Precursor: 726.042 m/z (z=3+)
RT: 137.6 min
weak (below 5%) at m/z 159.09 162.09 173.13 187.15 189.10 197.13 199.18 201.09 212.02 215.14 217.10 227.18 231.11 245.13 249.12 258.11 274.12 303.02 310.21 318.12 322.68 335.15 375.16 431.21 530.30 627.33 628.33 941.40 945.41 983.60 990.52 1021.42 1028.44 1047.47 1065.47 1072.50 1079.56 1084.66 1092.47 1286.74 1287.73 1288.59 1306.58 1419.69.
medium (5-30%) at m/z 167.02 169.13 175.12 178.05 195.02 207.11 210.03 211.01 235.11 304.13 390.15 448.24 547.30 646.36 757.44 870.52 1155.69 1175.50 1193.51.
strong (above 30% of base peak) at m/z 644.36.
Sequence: FSSATMQHMATLLLPVLC[Carbamidomethyl]R
Posterior probability: 0.99
Next best: none in contention
Molecular formula: C95H158N26O26S3
Monoisotopic mass: 2175.1003 Da
Intensity explained: 71%
Bond coverage: 12 of 18
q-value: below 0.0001
Neutral mass: 2175.104 Da
Fragment matches: 644.36 y5 | 757.44 y6 | 207.11 a2 | 870.52 y7 | 235.11 b2 | 448.24 y3 | 169.13 internal PV-CO | 547.30 y4 | 175.12 y1 | 304.13 b3-H2O | 1155.69 y10 | 1175.50 b11-H2O | 1193.51 b11 | 627.33 y5-NH3 | 1288.59 b12-H2O | 197.13 internal PV | 1092.47 b10 | 983.60 y8 | 187.15 internal TL-CO | 1084.66 y9 | 1419.69 b13 | 1306.58 b12 | 215.14 internal TL | 335.15 y2 | 199.18 internal LL-CO | 217.10 b2-H2O | 274.12 internal LC[Carbamidomethyl] | 1286.74 y11 | 322.68 y5(2+) | 310.21 internal LPV | 431.21 y3-NH3 | 227.18 internal LL | 318.12 y2-NH3 | 1021.42 b9 | 375.16 b4-H2O

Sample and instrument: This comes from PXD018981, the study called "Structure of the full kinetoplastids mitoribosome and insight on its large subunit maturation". The study's record names Leishmania tarentolae and Trypanosoma cruzi cruzi. Protease used: trypsin. The mass spectrometer used was Q Exactive, with HCD as the fragmentation method.